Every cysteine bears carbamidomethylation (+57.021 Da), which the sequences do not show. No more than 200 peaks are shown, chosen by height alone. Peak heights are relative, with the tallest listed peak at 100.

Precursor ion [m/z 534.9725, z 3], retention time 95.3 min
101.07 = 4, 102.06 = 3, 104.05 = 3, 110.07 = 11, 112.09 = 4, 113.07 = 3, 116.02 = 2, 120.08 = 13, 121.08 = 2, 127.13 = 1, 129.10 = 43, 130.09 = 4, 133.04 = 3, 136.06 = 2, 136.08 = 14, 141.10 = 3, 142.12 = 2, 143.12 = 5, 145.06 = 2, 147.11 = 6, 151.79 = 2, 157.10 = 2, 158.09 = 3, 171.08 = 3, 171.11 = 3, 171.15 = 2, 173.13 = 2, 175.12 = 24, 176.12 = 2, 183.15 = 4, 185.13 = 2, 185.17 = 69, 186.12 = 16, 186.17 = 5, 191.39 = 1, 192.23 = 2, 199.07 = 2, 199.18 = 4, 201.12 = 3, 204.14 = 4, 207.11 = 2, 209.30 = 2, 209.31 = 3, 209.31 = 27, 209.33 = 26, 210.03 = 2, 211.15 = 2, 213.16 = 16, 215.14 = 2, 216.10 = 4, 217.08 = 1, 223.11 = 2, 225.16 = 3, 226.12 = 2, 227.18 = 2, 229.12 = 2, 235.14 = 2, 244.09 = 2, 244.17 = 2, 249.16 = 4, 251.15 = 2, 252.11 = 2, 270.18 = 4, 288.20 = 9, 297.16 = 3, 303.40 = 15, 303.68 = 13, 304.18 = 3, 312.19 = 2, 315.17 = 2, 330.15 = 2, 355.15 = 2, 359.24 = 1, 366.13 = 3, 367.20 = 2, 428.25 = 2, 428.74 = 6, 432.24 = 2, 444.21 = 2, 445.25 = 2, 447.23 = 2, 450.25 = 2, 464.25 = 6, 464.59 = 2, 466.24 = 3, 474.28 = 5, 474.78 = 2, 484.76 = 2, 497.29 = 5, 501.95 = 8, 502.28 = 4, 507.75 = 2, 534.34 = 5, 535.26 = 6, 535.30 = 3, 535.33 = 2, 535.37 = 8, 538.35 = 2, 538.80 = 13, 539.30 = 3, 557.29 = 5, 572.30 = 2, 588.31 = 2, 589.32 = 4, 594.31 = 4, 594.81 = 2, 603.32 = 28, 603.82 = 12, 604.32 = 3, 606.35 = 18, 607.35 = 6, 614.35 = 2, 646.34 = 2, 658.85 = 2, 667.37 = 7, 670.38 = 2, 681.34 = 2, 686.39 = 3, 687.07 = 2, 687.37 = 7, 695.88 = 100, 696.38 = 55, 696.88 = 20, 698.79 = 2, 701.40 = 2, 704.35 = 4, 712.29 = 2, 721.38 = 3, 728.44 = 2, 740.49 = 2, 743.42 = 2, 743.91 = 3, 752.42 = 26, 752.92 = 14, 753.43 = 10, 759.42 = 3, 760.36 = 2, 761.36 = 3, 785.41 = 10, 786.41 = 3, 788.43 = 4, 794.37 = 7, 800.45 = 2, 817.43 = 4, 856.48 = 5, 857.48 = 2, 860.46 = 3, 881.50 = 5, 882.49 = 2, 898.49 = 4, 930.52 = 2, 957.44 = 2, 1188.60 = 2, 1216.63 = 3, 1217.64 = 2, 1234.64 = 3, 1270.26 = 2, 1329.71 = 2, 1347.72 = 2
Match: VLGKEELLDQFRR
Confidence: very high
Mods: none
Explained intensity: 59%
Backbone bonds with an ion: 9 of 12
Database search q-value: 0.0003
Source protein: Mitochondrial ribosomal protein S21, isoform A (mRpS21, Q8I0J3)
Precursor neutral mass: 1601.896 Da
Residues whose order the peaks leave open: Q10-R12
Peak identities:
175.12 → y1 +R
606.35 → y4 +QFR
303.68 → y4(2+)
721.38 → y5 +D
474.28 → y7(2+) +LL
538.80 → y8(2+) +E
603.32 → y9(2+) +E
667.37 → y10(2+) +K
695.88 → y11(2+) +G
464.25 → y11(3+)
752.42 → y12(2+) +L
501.95 → y12(3+)
213.16 → b2 +VL
270.18 → b3 +G
158.09 → y1-NH3
589.32 → y4-NH3
704.35 → y5-NH3
817.43 → y6-NH3
930.52 → y7-NH3
1188.60 → y9-NH3
594.31 → y9-H2O(2+)
658.85 → y10-NH3(2+)
687.37 → y11-NH3(2+)
743.42 → y12-H2O(2+)
743.91 → y12-NH3(2+)
185.17 → a2
143.12 → int LG-CO
171.11 → int LG
186.12 → int GK
199.18 → int LL-CO
201.12 → int LD-CO
216.10 → int DQ-CO
227.18 → int LL
229.12 → int LD
244.09 → int DQ
297.16 → int GKE-H2O
304.18 → int FR
315.17 → int GKE
428.25 → int LGKE
444.21 → int GKEE
101.07 → imm. Q
102.06 → imm. E
112.09 → imm. R-NH3
120.08 → imm. F
121.08 → imm. F 13C
176.12 → y1 13C
186.17 → a2 13C
464.59 → y11(3+) 13C
474.78 → y7(2+) 13C
502.28 → y12(3+) 13C
539.30 → y8(2+) 13C
594.81 → y9-H2O(2+) 13C
603.82 → y9(2+) 13C
604.32 → y9(2+) 13C2
607.35 → y4 13C
696.38 → y11(2+) 13C
696.88 → y11(2+) 13C2
752.92 → y12(2+) 13C

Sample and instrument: Material from Drosophila melanogaster was analysed. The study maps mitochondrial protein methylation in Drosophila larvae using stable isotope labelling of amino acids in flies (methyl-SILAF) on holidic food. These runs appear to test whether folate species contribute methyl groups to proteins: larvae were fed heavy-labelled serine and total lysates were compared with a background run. Protease: trypsin. Tandem mass spectra were obtained by HCD.